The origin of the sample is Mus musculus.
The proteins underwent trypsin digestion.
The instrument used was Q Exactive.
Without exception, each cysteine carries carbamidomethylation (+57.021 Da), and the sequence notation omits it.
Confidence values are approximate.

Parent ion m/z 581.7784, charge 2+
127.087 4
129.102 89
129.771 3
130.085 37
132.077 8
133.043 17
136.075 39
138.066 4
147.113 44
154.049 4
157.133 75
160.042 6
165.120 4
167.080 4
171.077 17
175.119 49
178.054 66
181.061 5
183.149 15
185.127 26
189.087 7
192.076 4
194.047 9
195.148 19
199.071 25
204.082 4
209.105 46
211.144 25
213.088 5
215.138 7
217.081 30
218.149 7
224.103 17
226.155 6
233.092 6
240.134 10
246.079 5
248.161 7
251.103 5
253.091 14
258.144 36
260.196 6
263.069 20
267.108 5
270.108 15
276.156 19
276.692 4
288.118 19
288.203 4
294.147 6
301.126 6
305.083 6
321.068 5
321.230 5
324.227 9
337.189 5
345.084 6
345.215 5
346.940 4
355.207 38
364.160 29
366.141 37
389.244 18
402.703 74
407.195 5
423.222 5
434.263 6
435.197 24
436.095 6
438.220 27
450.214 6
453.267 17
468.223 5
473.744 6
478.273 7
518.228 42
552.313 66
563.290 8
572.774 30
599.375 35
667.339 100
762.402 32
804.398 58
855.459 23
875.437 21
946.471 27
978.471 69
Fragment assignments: 136.075 (imm(Y)), 175.119 (y1), 189.087 (a2), 199.071 (b2-H2O), 217.081 (b2), 270.108 (b3-H2O), 288.118 (b3), 288.203 (y2), 402.703 (y6++), 438.220 (y7++), 473.744 (y8++), 552.313 (y4), 572.774 (p-H2O++), 667.339 (y5), 804.398 (y6), 875.437 (y7), 946.471 (y8)
Top candidate: ESAAHDYTLR - near certain, 99%
PTMs: none | Elemental formula: C49H75N15O18 | Intensity explained: 34% | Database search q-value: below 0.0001 | Protein: Tyrosine-protein phosphatase non-receptor type 11 (Ptpn11, P35235) | Organism: Mus musculus | Observed mass: 1161.542 Da | Order not shown by the fragments: E1-S2, Y7-T8